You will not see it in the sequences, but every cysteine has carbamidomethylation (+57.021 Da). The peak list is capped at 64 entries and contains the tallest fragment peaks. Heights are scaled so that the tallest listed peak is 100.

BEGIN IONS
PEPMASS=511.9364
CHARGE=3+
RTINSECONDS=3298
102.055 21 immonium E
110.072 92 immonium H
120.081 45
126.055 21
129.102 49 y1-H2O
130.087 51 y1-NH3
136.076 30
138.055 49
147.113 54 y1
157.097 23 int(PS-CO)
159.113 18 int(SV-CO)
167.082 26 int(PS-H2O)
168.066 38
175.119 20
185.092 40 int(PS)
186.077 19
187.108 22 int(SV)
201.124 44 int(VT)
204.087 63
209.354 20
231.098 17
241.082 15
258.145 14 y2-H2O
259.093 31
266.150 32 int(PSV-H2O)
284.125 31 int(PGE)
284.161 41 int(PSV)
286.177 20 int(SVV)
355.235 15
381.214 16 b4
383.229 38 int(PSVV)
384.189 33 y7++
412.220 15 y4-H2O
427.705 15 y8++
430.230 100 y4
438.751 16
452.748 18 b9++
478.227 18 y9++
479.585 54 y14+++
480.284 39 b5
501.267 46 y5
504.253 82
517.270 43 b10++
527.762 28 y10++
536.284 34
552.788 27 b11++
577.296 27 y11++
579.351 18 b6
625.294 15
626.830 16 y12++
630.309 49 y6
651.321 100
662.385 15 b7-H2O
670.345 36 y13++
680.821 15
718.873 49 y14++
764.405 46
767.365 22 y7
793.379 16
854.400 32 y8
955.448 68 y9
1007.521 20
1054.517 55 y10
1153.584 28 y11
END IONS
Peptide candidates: {"PPSVVVTSHQ(+0.98)APGEK": 0.99}
Modified residues: deamidation on Q10; Molecular formula: C67H108N18O23; Theoretical neutral mass: 1532.7835 Da; Precursor mass error: +2.5 ppm; Bond coverage: 12 of 14; Source protein: Zinc-alpha-2-glycoprotein (AZGP1, P25311); Location: 206-220; Protein's organism: Homo sapiens

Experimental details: The sample was prepared from Homo sapiens. How were the ions fragmented? By HCD.